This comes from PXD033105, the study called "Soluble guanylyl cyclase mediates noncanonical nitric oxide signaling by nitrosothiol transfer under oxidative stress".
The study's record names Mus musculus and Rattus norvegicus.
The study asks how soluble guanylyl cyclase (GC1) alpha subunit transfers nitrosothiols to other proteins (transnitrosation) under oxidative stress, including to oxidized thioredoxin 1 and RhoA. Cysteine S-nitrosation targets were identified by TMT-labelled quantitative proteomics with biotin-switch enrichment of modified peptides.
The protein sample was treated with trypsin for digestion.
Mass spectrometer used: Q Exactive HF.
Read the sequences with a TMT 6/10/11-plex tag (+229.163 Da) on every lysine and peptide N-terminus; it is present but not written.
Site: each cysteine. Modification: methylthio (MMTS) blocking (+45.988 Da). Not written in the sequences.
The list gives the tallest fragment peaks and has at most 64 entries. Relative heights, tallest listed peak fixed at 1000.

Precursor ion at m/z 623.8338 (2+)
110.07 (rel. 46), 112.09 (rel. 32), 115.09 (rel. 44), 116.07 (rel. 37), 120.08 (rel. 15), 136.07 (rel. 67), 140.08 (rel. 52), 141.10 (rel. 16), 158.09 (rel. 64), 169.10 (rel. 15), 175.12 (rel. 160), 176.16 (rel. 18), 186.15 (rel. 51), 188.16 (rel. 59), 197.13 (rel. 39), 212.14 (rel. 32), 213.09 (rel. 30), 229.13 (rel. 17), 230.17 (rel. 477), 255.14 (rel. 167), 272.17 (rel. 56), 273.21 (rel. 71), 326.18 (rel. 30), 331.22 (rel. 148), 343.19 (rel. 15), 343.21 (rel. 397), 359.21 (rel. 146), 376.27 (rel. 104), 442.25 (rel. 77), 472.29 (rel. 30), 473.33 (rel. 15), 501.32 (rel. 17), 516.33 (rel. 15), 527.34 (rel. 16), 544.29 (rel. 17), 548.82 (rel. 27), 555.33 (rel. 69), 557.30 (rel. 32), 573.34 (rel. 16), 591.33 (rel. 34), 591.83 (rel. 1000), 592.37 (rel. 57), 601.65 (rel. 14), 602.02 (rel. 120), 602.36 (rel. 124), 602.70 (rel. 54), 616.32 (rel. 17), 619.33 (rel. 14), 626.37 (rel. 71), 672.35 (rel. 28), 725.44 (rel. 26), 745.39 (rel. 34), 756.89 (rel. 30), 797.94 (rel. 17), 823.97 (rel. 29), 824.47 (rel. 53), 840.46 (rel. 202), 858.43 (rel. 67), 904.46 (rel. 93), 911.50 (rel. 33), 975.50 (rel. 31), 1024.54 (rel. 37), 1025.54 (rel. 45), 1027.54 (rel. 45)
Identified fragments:
ion	m/z
y1+	175.12
y2+	272.17
y3+	343.21
y5+	557.30
b1+	359.21
b3+	619.33
b6+	904.46
b7+	975.50
y1-NH3+	158.09
y2-NH3+	255.14
y3-NH3+	326.18
b2-CH4SO+	442.25
b3-CH4SO+	555.33
b4-CH4SO+	626.37
b4-H2O+	672.35
b6-CH4SO+	840.46
b7-CH4SO+	911.50
a1+	331.22
a3+	591.33
precursor-CH4SO++	591.83
imm R-NH3	112.09
whole tag	230.17
Peptide call: EM[+15.9949]LAVDAPR (0.98)
Mods: oxidation on M2
Molecular formula: C50[13C]4H92N13[15N]O17S
Matched intensity: 67%
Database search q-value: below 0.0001
Precursor neutral mass: 1245.653 Da
Order taken from the database: M2-L3, V5-D6